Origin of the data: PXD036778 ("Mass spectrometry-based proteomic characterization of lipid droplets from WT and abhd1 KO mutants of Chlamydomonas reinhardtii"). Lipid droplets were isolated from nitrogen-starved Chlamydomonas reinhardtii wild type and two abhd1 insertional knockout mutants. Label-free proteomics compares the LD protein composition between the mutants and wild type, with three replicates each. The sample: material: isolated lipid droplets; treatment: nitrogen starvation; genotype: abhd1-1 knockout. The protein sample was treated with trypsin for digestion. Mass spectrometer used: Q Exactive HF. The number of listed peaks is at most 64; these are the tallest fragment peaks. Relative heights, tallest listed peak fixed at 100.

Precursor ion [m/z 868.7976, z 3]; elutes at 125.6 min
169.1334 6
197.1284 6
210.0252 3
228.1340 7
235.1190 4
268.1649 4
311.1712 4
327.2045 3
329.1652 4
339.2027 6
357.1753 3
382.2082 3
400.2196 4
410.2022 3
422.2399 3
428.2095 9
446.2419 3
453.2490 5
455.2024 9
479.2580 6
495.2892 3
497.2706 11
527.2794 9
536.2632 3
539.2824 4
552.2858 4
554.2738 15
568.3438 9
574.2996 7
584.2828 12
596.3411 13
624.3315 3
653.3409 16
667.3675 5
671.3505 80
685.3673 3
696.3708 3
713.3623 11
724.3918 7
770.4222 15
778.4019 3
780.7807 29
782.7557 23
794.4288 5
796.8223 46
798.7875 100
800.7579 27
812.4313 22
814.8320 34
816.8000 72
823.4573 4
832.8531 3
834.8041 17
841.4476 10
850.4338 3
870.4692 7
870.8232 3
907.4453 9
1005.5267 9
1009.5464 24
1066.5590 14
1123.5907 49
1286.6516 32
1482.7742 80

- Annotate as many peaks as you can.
  574.2996: y5, 671.3505: y6, 770.4222: y7, 841.4476: y8, 1009.5464: y10, 1066.5590: y11, 1123.5907: y12, 1286.6516: y13, 1482.7742: y15, 870.4692: y18 2+, 228.1340: b3, 327.2045: b4, 527.2794: b6, 624.3315: b7, 794.4288: b9, 1005.5267: b12-H2O, 596.3411: a7, 268.1649: internal APV, 339.2027: internal APVA, 455.2024: internal PHGY, 497.2706: internal PVAATG, 554.2738: internal PHGYV

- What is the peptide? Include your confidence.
  GAVVEAPVAATGVPVYGGPAAVPHGYVV
Probability correct: 0.99